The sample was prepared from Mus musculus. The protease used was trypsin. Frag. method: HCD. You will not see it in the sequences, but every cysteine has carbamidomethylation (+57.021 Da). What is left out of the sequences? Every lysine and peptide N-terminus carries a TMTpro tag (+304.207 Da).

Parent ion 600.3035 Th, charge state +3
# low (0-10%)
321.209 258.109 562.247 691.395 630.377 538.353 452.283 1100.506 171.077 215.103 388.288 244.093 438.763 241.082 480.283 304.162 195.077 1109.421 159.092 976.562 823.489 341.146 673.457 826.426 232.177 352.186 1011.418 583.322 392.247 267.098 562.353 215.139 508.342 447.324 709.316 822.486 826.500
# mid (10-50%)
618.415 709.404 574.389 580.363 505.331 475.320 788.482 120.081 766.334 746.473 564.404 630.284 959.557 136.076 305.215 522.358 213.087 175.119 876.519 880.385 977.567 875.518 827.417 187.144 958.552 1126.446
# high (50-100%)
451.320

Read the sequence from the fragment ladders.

With m/z 600.3035 and charge 3+, the precursor has a neutral mass of 1797.889 Da.

Beginning at water plus a proton (19.018), read the y ions from the C-terminus:
y1 175.119: +156.101 = R
y2 304.162: +129.043 = E
y4 562.247: +258.085 = possibly E + E
y5 709.316: +147.069 = F
y6 766.334: +57.018 = G
y7 880.385: +114.051 = N
y8 1011.418: +131.033 = M
y9 1126.446: +115.028 = D
Step from the final y ion to the whole peptide (MH+): 672.45 = an unread stretch

Take a proton (1.007) as the start and read the b series from the N-terminus:
b2 475.320: +474.313 = possibly A + V, or G + L/I, after taking off the terminal +304.21 (order not shown)
b3 574.389: +99.069 = V
b4 673.457: +99.068 = V
b5 788.482: +115.025 = D

From these steps alone: {474.313}VVDMNGF{258.085}ER.

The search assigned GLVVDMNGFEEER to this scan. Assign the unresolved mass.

474.313 Da is [+304.2071]-GL, whose residues add up to 474.313.
258.085 Da is EE, whose residues add up to 258.085.
Its calculated mass is 1797.889 Da, and the precursor gives 1797.889.

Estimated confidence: 99%
Fragment ions:
y1 175.119
y2 304.162
y4 562.247
y5 709.316
y6 766.334
y7 880.385
y8 1011.418
y9 1126.446
b2 475.320
b3 574.389
b4 673.457
b5 788.482
y9-17 1109.421
a2 447.324
imm(F) 120.081
tag ion 305.215